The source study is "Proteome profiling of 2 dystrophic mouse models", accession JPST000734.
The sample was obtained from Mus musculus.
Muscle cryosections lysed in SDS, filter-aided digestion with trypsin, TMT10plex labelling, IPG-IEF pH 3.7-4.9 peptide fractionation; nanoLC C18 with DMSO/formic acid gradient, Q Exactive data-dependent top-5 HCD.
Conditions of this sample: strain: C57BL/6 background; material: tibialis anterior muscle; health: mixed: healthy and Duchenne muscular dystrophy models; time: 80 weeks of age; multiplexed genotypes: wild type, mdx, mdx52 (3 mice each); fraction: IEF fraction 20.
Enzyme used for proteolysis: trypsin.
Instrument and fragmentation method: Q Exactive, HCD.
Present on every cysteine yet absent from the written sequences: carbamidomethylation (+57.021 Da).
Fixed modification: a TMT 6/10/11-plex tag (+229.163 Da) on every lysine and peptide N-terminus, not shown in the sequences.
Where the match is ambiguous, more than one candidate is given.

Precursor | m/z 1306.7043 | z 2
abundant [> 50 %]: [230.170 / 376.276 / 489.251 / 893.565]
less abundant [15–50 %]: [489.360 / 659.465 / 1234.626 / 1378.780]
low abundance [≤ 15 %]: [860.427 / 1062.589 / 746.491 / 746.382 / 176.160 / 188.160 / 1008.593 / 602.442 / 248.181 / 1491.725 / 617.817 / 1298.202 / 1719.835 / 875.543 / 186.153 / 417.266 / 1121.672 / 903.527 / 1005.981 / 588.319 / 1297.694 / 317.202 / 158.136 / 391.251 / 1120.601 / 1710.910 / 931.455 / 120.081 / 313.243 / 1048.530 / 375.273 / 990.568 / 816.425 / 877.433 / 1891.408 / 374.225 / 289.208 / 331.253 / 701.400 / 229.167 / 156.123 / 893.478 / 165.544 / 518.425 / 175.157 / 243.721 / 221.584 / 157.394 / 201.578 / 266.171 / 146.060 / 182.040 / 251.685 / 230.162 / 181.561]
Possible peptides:
1. SGDGKSEDAGELDFSGLLK	almost certain
Calculated mass: 2611.3950 Da; Mass error: -0.3 ppm; Explained intensity: 82%; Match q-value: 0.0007; Source protein: Myosin-binding protein C, fast-type (Mybpc2, Q5XKE0); Position in protein: 167-185; Observed mass: 2611.394 Da
Peak labels: 376.276 y1+, 489.360 y2+, 602.442 y3+, 659.465 y4+, 746.491 y5+, 893.565 y6+, 1008.593 y7+, 1121.672 y8+, 1378.780 y11+, 1062.589 y16++, 317.202 b1+, 374.225 b2+, 489.251 b3+, 903.527 b5+, 990.568 b6+, 1234.626 b8+, 1491.725 b11+, 746.382 b11++, 1719.835 b13+, 860.427 b13++, 1005.981 b16++, 875.543 y6-H2O+, 289.208 a1+, 1297.694 prec-H2O++, 1298.202 prec-NH3++, 120.081 immonium F, 230.170 intact tag